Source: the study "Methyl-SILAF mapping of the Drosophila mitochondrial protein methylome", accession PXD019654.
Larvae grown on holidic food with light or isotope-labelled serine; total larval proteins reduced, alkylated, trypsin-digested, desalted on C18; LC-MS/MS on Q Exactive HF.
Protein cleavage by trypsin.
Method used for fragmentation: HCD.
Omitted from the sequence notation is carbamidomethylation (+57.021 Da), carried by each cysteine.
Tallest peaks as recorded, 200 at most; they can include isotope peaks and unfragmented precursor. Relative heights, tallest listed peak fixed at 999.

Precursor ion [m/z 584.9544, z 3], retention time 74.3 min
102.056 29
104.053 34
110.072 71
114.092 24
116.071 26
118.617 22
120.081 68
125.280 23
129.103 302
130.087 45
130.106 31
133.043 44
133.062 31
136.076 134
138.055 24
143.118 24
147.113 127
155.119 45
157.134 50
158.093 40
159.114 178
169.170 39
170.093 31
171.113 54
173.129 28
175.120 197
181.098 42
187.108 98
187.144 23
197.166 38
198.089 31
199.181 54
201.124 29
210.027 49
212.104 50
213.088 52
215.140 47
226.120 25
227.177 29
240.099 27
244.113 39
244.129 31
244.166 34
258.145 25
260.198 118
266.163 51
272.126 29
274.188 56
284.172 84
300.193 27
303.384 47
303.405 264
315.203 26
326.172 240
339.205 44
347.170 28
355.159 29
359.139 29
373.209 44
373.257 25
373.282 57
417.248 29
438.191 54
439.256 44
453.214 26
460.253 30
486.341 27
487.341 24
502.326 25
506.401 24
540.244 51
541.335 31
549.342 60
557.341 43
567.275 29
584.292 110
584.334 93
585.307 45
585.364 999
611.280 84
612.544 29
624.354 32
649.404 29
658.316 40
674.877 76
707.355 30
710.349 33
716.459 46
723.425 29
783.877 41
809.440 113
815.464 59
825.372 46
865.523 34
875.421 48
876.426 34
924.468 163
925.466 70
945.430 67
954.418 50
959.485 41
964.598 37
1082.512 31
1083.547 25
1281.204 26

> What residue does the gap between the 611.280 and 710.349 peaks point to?
For a gap of 99.069, the match is valine (V), with residue mass 99.068.

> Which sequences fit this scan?
SVLANADKEDVASYDR (confidence 99%)

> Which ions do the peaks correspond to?
102.056  imm. E
136.076  imm. Y
158.093  y1-NH3
159.114  a2
175.120  y1
187.108  b2
258.145  internal VAS
300.193  b3
347.170  y6-NH3(2+)
453.214  y3
540.244  y4
611.280  y5
710.349  y6
783.877  y14(2+)
825.372  y7
954.418  y8
1082.512  y9